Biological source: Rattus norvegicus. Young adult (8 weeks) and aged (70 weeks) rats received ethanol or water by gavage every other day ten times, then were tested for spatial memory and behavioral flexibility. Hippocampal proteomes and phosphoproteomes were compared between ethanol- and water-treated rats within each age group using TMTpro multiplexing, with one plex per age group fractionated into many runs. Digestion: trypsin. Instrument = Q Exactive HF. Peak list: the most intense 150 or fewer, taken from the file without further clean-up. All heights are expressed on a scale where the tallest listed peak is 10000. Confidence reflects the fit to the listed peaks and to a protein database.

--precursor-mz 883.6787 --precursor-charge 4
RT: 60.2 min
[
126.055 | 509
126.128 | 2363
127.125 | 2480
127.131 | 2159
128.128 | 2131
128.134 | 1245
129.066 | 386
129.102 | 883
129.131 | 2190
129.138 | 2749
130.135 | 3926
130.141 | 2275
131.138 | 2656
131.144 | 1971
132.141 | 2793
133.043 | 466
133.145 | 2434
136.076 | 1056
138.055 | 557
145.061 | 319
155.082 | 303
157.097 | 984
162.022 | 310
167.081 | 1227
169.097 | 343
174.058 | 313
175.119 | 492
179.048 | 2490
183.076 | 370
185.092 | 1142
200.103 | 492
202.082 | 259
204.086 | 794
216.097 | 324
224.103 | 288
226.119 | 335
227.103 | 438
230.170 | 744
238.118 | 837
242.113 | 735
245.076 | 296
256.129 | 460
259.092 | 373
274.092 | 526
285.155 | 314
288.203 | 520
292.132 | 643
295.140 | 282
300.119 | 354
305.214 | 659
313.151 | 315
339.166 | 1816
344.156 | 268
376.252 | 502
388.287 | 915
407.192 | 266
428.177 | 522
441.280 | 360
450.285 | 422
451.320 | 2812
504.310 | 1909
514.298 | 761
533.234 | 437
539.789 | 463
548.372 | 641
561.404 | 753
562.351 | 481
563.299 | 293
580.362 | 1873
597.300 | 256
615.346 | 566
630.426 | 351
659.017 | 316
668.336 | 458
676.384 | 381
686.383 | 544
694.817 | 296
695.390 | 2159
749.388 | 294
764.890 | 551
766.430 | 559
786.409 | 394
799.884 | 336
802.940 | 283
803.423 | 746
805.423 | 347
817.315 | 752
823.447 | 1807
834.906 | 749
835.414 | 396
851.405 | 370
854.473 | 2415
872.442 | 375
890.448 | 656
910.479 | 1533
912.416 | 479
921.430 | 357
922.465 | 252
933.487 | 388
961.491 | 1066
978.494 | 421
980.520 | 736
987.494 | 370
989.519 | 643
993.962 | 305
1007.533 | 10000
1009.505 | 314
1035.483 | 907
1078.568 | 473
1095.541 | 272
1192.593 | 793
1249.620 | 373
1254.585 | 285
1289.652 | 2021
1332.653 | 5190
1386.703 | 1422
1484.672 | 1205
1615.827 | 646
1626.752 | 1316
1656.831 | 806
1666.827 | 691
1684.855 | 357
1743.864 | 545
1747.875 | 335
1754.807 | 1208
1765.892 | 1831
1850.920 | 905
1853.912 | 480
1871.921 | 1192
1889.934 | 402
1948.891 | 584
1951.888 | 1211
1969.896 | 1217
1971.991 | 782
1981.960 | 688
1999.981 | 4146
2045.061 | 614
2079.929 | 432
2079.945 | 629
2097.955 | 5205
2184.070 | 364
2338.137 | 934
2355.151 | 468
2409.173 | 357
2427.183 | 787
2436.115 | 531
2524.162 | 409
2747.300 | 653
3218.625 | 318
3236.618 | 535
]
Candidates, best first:
1. (+42.01)-MEEGGRDK(+304.21)T(+79.97)PVQSQQPSATAPSGADEK(+304.21) (confidence 0.99)
Modifications: acetylation on the N-terminus, a TMTpro tag on K8, phosphorylation on T9 and a TMTpro tag on K27
Calculated monoisotopic mass: 3530.6846 Da
Error: +0.3 ppm
Bonds covered: 16 of 26
Protein: 26S proteasome non-ATPase regulatory subunit 2 (Psmd2, Q4FZT9)
Protein positions: 1-27
Precursor neutral mass: 3530.686 Da
Residues the ladder does not order: E2-D7, T9-V11, P16-T19
Ions assigned: 1007.53 [y7], 2097.96 [b15], 1332.65 [b9-H3PO4], 1999.98 [b15-H3PO4], 130.14 [reporter], 451.32 [y1], 132.14 [reporter], 129.14 [reporter], 131.14 [reporter], 127.13 [reporter], 133.15 [reporter], 126.13 [reporter], 130.14 [reporter], 129.13 [reporter], 127.13 [reporter], 695.39 [y3], 128.13 [reporter], 131.14 [reporter], 580.36 [y2], 823.45 [y5], 910.48 [y6], 1626.75 [b11], 128.13 [reporter], 167.08 [PS-H2O internal], 1969.90 [b14], 1951.89 [b14-H2O], 1754.81 [b12], 1871.92 [b14-H3PO4], 185.09 [PS internal], 157.10 [PS-CO internal], 238.12 [PSA-H2O internal], 1656.83 [b12-H3PO4], 2427.18 [b20-H3PO4], 817.32 [b7], 242.11 [PSG internal], 305.21 [tag ion], 989.52 [y7-H2O], 2079.95 [b15-H2O], 766.43 [y4], 764.89 [b11-H3PO4^2], 1743.86 [b13-H3PO4], 2436.12 [b19-H2O], 428.18 [PSGAD internal], 562.35 [y2-H2O], 912.42 [b13-H2O^2], 1078.57 [y8], 539.79 [y8^2], 256.13 [PSA internal], 668.34 [PVQSQQ internal], 129.07 [GA internal], 872.44 [b13-H3PO4^2], 1249.62 [b8], 259.09 [EE internal], 2184.07 [b17-H3PO4], 921.43 [b13^2], 169.10 [AP internal], 226.12 [QP internal], 216.10 [QS internal], 145.06 [SG internal], 313.15 [QPS internal], 174.06 [b1], 245.08 [DE internal], 224.10 [PSG-H2O internal], 295.14 [QPS-H2O internal], 344.16 [QSQ internal]